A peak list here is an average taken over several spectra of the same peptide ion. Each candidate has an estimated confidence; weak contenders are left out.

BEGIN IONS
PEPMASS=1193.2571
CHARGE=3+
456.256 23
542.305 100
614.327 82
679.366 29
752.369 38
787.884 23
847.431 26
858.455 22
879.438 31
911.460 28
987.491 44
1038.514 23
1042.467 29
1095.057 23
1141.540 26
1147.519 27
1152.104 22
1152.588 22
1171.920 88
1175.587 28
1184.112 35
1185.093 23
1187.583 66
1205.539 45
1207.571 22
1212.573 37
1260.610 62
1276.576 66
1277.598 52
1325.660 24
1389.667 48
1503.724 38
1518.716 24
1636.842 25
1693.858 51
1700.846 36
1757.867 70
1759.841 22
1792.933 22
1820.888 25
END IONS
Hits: {"RAVEGTPFEC[+57.0215]LKDAFVGPTLIAYSM[+15.9949]EHPGAAAR": "99%"}
Mods: carbamidomethylation on C10 and oxidation on M25
Elemental formula: C158H245N43O48S2
Monoisotopic mass: 3576.7494 Da
Matched intensity: 87%
Bond coverage: 17 of 32
Protein's organism: Escherichia coli
Order not shown by the fragments: R1-E4, G5-T6, P7-F8, K12-D13, F15-V16, P18-T19, S24-E26, P28-R33
Assigned peaks:
456.256,b4+
542.305,y6+
614.327,b6+
679.366,y7+
752.369,b13++
787.884,b14++
847.431,y17-CH4SO++
858.455,b8+
879.438,y17++
987.491,b9+
1038.514,b19++
1042.467,y10+
1095.057,b20++
1141.540,y11-CH4SO+
1147.519,b10+
1171.920,precursor-CH4SO+++
1187.583,precursor-NH3+++
1205.539,y11+
1212.573,y12-CH4SO+
1260.610,b11+
1276.576,y12+
1277.598,y12+ isotope
1325.660,y13-CH4SO+
1389.667,y13+
1503.724,b13+
1518.716,b27++
1636.842,y16-CH4SO+
1693.858,y17-CH4SO+
1700.846,y16+
1757.867,y17+
1792.933,y18-CH4SO+
1820.888,b16+

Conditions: The sample material stems from Escherichia coli. Fragmented by HCD.